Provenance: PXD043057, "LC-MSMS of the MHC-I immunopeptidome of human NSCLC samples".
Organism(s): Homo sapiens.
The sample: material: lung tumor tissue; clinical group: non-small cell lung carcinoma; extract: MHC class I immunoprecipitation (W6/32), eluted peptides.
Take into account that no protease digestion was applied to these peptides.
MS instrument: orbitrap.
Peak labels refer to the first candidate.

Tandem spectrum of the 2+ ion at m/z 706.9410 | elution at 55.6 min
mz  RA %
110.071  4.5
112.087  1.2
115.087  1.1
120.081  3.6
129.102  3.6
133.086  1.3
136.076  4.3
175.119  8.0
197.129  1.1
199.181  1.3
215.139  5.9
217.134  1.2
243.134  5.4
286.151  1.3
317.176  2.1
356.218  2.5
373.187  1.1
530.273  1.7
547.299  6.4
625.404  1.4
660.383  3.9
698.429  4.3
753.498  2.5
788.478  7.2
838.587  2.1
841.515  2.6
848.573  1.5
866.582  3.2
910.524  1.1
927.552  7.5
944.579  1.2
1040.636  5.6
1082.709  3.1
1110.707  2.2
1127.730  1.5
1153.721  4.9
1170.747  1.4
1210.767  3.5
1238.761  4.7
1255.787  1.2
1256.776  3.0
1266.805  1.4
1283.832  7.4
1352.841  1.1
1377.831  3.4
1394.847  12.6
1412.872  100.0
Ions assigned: 112.087: imm(R-NH3); 120.081: imm(F); 175.119: y1; 215.139: a2; 243.134: b2; 286.151: y2-NH3; 356.218: b3; 373.187: int. PFQ; 530.273: y4-NH3; 547.299: y4; 625.404: b5; 660.383: y5; 698.429: p-NH3++; 753.498: b6; 788.478: y6; 838.587: a7; 848.573: b7-H2O; 866.582: b7; 927.552: y7-NH3; 944.579: y7; 1040.636: y8-NH3; 1082.709: a9; 1110.707: b9; 1153.721: y9-NH3; 1170.747: y9; 1210.767: a10; 1238.761: b10; 1266.805: y10-NH3; 1283.832: y10; 1412.872: p
Peptide call: ELLIRKLPFQR
Conf.: firm, 99%
Lower-ranked matches: nothing close
Mods: none
Elemental formula: C66H113N19O15
Precursor mass error: +0.8 ppm